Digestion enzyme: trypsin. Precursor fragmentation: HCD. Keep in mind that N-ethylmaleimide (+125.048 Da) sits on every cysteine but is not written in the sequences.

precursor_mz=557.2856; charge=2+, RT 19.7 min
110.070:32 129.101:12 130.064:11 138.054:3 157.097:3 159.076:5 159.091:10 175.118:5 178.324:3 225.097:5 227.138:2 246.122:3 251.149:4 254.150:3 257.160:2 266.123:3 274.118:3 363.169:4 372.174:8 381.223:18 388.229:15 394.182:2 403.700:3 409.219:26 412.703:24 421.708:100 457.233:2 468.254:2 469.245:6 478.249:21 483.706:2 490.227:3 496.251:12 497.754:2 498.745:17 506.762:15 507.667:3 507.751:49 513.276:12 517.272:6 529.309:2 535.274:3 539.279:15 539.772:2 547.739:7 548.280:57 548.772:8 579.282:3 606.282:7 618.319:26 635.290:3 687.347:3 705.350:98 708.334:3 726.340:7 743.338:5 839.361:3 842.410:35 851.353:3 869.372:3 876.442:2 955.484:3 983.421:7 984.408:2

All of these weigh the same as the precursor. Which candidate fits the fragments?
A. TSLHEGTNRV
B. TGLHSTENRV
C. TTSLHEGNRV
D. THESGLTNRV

Answer: B

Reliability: very strong, 99%
Peak annotations: 388.23 [y3] | 517.27 [y4] | 618.32 [y5] | 705.35 [y6] | 842.41 [y7] | 421.71 [y7 2+] | 478.25 [y8 2+] | 506.76 [y9 2+] | 159.08 [b2] | 409.22 [b4] | 496.25 [b5] | 726.34 [b7] | 498.75 [b9 2+] | 257.16 [y2-NH3] | 687.35 [y6-H2O] | 412.70 [y7-H2O 2+] | 469.25 [y8-H2O 2+] | 497.75 [y9-H2O 2+] | 254.15 [b3-H2O] | 579.28 [b6-H2O] | 708.33 [b7-H2O] | 490.23 [b9-NH3 2+] | 381.22 [a4] | 468.25 [a5] | 548.28 [p-H2O 2+] | 548.77 [p-NH3 2+] | 225.10 [HS internal] | 251.15 [LH internal] | 110.07 [imm(H)]